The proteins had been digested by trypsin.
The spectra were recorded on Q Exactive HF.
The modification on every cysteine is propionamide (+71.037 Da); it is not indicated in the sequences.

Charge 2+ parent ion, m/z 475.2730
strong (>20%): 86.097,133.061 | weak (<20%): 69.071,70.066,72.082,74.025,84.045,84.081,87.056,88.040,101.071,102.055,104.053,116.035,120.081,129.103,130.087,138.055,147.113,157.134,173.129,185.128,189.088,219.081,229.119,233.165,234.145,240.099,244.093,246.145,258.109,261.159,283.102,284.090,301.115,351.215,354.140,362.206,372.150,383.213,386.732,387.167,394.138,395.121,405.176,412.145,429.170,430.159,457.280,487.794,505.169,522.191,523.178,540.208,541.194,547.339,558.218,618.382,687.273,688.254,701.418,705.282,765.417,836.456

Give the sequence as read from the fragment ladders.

Precursor neutral mass is 948.531 Da (m/z 475.2730, charge state 2+).

Series: y; read from: C-terminus; start: water plus a proton (19.018):
y1 147.113: +128.095 = K
y2 234.145: +87.032 = S
y? 547.339: +313.194 = a gap of unknown composition
y? 618.382: +71.043 = A
y? 765.417: +147.035 = M(+15.99)
y? 836.456: +71.039 = A
The last y ion falls 113.08 short of MH+, which corresponds to L/I

Reading, N- to C-terminus: LAM(ox)A(313.194 Da)SK (unresolved stretches are given as masses). Leu and Ile weigh the same, so both are written L.

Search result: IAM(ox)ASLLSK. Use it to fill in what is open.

313.194 = SLL (calculated 313.200)
The whole peptide comes to 948.531 Da, against 948.531 measured.

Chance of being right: 0.99
Assigned peaks:
- y_1+, 147.113
- y_2+, 234.145
- y_5+, 547.339
- y_6+, 618.382
- y_7+, 765.417
- y_7++, 383.213
- y_8+, 836.456
- b_2+, 185.128
- y_1-H2O+, 129.103
- y_1-NH3+, 130.087
- y_7-CH4SO+, 701.418
- y_7-CH4SO++, 351.215
- a_2+, 157.134
- Imm-K-NH3, 84.081
- Imm-L/I, 86.097
- Imm-M, 104.053